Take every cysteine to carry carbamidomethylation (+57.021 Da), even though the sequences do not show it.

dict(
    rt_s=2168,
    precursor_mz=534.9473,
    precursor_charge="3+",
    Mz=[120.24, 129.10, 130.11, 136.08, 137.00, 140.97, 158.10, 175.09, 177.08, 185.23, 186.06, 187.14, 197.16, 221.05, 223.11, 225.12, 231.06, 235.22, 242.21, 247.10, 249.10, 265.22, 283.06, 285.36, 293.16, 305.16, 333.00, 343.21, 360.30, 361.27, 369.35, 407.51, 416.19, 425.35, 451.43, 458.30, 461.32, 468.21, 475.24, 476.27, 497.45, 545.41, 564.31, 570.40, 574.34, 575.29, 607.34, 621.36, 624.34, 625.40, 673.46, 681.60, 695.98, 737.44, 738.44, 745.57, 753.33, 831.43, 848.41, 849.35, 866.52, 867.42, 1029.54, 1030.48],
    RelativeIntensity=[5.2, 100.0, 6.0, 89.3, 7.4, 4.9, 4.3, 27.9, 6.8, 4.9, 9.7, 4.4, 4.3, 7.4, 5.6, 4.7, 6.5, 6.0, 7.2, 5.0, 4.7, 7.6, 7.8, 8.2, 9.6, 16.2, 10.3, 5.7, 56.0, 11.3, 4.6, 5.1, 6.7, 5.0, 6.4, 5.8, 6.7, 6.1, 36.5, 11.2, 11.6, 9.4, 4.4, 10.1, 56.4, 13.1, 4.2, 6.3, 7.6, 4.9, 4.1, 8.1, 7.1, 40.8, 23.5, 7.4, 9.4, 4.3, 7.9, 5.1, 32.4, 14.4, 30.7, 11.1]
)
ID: LKGAGFYEYVDGKR
Match probability: 99%
Modifications: none; Molecular formula: C74H111N19O21; Calculated mass: 1601.8202 Da; Backbone bonds with an ion: 6 of 13; From protein: 3-hydroxyacyl-CoA dehydrogenase (MSMEG_5720, A0R465); Location: 599-612; Neutral mass: 1601.820 Da
Ion assignments:
120.24: imm. F
136.08: imm. Y
158.10: y_1-NH3
175.09: y_1
186.06: b_4++
242.21: b_2
343.21: y_3-NH3
360.30: y_3
361.27: y_3 iso1
458.30: y_4-NH3
475.24: y_4
476.27: y_4 iso1
497.45: y_13+++
574.34: y_5 or b_6
681.60: y_12++
737.44: y_6 or b_7
745.57: y_13++
866.52: y_7 or b_8
1029.54: y_8 or b_9

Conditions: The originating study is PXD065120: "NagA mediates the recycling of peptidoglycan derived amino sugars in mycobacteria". Species: Mycolicibacterium smegmatis. The sample: material: whole cells; medium: Middlebrook 7H9; time: mid-exponential phase (OD600 0.8); genotype: wild type. Digestion was done with trypsin. Instrument used: Orbitrap Fusion. Fragment tolerance: 0.5 m/z.